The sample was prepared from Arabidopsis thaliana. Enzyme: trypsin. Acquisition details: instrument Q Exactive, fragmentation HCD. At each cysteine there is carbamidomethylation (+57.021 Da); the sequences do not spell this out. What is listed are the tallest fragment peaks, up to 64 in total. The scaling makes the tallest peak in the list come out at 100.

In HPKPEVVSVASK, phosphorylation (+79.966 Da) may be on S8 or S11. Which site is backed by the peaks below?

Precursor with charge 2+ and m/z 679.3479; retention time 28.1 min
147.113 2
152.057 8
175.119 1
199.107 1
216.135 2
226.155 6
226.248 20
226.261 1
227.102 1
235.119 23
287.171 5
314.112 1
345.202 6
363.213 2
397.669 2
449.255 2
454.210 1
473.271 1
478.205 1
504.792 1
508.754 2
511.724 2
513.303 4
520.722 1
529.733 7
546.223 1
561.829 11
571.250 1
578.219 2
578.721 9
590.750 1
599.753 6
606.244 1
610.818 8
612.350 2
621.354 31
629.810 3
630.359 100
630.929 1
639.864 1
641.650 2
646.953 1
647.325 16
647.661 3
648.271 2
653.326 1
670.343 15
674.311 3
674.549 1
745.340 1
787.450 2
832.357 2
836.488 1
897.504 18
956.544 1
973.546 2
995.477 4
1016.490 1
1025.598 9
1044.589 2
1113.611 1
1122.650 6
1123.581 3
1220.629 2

When tested against y2 at 314.112, b9 at 973.546 and b10 at 1044.589, the placement at S11 holds and the placement at S8 does not. Assigned site S11: HPKPEVVSVAS(ph)K.

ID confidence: almost certain, 99%
Explained peaks: 147.113 = y1; 199.107 = int. PE-CO; 216.135 = y2-H3PO4; 226.155 = int. PK; 227.102 = int. PE; 235.119 = b2; 287.171 = y3-H3PO4; 314.112 = y2; 345.202 = b3-H2O; 363.213 = b3; 449.255 = y9-H3PO4^2; 473.271 = y5-H3PO4; 513.303 = y10-H3PO4^2; 561.829 = y11-H3PO4^2; 571.250 = y5; 610.818 = y11^2; 630.359 = p-H3PO4^2; 670.343 = p-H2O^2; 787.450 = b7; 897.504 = y9-H3PO4; 973.546 = b9; 995.477 = y9; 1025.598 = y10-H3PO4; 1044.589 = b10; 1113.611 = b11-H3PO4; 1122.650 = y11-H3PO4; 1123.581 = y10; 1220.629 = y11